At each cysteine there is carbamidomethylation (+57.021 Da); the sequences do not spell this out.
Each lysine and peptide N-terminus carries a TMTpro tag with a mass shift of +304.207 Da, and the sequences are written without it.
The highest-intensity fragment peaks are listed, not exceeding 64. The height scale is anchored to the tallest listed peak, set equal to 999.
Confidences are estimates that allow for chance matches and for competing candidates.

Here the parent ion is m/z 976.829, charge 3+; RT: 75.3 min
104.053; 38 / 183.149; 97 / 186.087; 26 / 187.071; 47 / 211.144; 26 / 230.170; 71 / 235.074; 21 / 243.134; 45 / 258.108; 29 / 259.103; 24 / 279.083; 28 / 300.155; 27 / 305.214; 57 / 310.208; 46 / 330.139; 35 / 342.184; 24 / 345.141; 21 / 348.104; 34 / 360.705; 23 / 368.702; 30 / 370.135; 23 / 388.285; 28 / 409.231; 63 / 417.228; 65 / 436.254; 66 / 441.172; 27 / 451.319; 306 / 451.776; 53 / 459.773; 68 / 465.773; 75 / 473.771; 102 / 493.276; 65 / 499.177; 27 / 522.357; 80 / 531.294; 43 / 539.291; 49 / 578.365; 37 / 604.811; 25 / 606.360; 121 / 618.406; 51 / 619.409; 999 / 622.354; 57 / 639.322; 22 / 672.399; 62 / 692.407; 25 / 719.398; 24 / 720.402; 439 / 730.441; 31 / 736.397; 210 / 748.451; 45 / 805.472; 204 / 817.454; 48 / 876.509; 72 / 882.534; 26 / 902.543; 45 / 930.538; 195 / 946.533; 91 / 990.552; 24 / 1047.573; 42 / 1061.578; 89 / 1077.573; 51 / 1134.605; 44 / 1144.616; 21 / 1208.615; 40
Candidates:
1. MGINPIMM[Oxidation]SAGELESGNAGEPAK (60%)
2. MGINPIM[Oxidation]MSAGELESGNAGEPAK (40%)
The fragments leave the site open.
Measured neutral mass: 2927.465 Da
Annotated peaks, assuming the first:
y1: 451.319
y2: 522.357
y3: 619.409
y3^2: 310.208
y4: 748.451
y5: 805.472
y6: 876.509
y7: 990.552
y8: 1047.573
y9: 1134.605
b1: 436.254
b2: 493.276
b3: 606.360
b4: 720.402
b5: 817.454
b6: 930.538
b7: 1061.578
b8: 1208.615
y4-H2O: 730.441
b8-CH4SO: 1144.616
a3: 578.365
a4: 692.407
a6: 902.543
internal PI-CO: 183.149
internal NA: 186.087
internal GE: 187.071
internal PI: 211.144
internal M[Oxidation]S: 235.074
internal EL: 243.134
internal AGE: 258.108
internal SGN: 259.103
internal MM[Oxidation]: 279.083
internal GEL: 300.155
internal SGNA: 330.139
internal PIM: 342.184
internal SAGE: 345.141
M immonium: 104.053
cleaved tag: 305.214

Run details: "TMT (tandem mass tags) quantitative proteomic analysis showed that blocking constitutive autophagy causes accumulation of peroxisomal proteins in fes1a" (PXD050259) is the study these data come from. Source organism: Arabidopsis thaliana. The study asks how autophagy contributes to acquired thermotolerance in Arabidopsis lacking the HSP70 co-chaperone FES1a. atg7 and atg7 fes1a seedlings were heat-acclimated, exposed to lethal heat stress and allowed to recover for 24 h, with unstressed seedlings as controls, in three biological replicates. Proteomes were compared by TMT quantitative proteomics. Cleavage enzyme: trypsin. How were the spectra acquired? On Q Exactive HF, using HCD.